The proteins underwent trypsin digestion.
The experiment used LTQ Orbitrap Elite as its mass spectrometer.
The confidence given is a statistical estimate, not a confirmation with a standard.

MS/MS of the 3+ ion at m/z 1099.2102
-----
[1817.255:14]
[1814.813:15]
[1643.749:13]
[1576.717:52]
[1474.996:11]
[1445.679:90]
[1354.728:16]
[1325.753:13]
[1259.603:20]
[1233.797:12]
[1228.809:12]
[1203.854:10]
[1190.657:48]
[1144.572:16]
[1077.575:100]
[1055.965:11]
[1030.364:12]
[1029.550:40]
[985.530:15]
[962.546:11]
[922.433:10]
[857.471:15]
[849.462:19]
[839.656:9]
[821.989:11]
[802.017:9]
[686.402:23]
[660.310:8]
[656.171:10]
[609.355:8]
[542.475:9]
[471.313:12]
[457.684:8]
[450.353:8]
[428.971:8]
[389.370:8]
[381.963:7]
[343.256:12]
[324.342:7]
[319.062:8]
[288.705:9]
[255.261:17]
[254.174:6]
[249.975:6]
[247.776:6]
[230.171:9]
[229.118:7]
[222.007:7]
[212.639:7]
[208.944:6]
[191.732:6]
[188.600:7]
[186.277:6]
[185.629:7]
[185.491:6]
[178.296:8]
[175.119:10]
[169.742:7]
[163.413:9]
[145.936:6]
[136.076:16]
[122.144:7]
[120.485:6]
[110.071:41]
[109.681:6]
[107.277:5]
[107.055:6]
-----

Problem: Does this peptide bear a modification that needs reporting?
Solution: Yes, this peptide has a TMT 6/10/11-plex tag on the N-terminus.

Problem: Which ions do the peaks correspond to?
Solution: {"y1 +R": 175.119, "y7": 857.471, "y9 +AT": 1029.550, "y10 +D": 1144.572, "y11 +D": 1259.603, "y12 +W": 1445.679, "y13 +M": 1576.717, "y15 +TH": 1814.813, "b1 +[+229.1629]-L": 343.256, "b2 +Q": 471.313, "b4 +TN": 686.402, "b5 +Y": 849.462, "b6 +I": 962.546, "b7 +D": 1077.575, "b8 +L": 1190.657, "int ID": 229.118, "immonium H": 110.071, "immonium Y": 136.076, "intact tag": 230.171}

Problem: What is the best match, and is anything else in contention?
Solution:
#1 [+229.1629]-LQTNYIDLYQTHMWDDATPIEETLR - 0.99